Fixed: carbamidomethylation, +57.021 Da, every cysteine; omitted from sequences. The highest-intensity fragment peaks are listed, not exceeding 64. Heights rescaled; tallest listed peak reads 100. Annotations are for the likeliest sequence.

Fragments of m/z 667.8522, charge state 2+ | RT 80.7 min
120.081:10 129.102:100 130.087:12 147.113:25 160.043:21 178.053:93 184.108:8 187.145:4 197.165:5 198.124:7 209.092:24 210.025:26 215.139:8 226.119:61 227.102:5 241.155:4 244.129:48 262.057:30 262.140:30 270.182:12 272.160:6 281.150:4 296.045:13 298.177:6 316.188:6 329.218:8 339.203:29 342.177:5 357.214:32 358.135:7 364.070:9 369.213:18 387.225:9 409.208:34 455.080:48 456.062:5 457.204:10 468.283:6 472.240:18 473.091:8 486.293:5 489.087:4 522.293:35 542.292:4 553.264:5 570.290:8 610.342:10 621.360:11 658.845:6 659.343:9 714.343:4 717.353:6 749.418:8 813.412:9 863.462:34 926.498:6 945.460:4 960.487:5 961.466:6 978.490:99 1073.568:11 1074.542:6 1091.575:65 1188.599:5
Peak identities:
mz,ion
120.081,Imm-F
129.102,y1-H2O
130.087,y1-NH3
147.113,y1
226.119,b2-H2O
227.102,b2-NH3
244.129,b2
262.140,y2
329.218,a3
339.203,b3-H2O
342.177,internal NQV
357.214,b3
358.135,internal N(deam)NQ
409.208,y3
457.204,internal N(deam)NQV
472.240,b4
522.293,y4
610.342,y10++
621.360,y5
658.845,precursor-H2O++
659.343,precursor-NH3++
714.343,b6
749.418,y6
813.412,b7
863.462,y7
926.498,b8
960.487,y8-H2O
961.466,y8-NH3
978.490,y8
1073.568,b9
1074.542,y9-NH3
1091.575,y9
1188.599,b10
Shortlist:
1. DKLN(deam)NQVLFDK [firm]
Elemental formula: C59H95N15O20 | Error: +1.5 ppm | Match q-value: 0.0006 | From protein: Small ribosomal subunit protein eS25 (RpS25, P48588) | Protein positions: 41-51 | Organism: Drosophila melanogaster | Precursor neutral mass: 1333.690 Da

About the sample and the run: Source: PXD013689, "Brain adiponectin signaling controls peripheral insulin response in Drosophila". The biological material was derived from Drosophila melanogaster. Conditions of this sample: material: whole larvae lysate; extract: anti-Myc immunoprecipitation. Enzymatic digestion was performed using trypsin. Which instrument? Q Exactive.